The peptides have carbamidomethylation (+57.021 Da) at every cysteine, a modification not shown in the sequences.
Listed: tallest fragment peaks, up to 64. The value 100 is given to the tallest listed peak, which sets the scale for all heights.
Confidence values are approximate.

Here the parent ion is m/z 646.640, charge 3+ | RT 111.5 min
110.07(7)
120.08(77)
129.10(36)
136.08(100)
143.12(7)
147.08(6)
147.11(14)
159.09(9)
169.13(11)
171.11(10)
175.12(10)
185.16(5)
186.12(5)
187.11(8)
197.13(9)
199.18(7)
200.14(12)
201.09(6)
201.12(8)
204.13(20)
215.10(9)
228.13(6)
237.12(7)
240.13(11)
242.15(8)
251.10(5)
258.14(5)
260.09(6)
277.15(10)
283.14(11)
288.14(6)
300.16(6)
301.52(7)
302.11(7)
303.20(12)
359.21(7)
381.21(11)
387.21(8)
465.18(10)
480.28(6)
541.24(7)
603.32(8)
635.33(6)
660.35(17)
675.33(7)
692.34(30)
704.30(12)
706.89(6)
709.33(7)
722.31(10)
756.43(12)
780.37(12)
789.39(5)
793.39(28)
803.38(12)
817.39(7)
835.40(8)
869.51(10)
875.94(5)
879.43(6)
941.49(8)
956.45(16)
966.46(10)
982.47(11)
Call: EKWDYIFYTGNSMVGK (99%)
Chemical formula: C90H128N20O26S; Share of listed intensity explained: 60%; Backbone bonds with an ion: 10 of 15; Precursor neutral mass: 1936.898 Da
Interpreted peaks: 147.11 = y1, 204.13 = y2, 303.20 = y3, 692.34 = y7, 793.39 = y8, 956.45 = y9, 258.14 = b2, 722.31 = b5, 835.40 = b6, 982.47 = b7, 709.33 = b11^2, 129.10 = y1-H2O, 186.12 = y2-H2O, 187.11 = y2-NH3, 240.13 = b2-H2O, 541.24 = b4-H2O, 704.30 = b5-H2O, 817.39 = b6-H2O, 277.15 = int(YI), 288.14 = int(MVG), 302.11 = int(WD), 465.18 = int(WDY), 120.08 = immonium F, 136.08 = immonium Y, 159.09 = immonium W

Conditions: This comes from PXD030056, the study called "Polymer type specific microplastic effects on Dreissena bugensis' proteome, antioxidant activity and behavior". Sample origin: Dreissena rostriformis bugensis. Experimental condition: material: digestive gland. Cleavage enzyme: trypsin. Spectra were acquired on Q Exactive HF-X.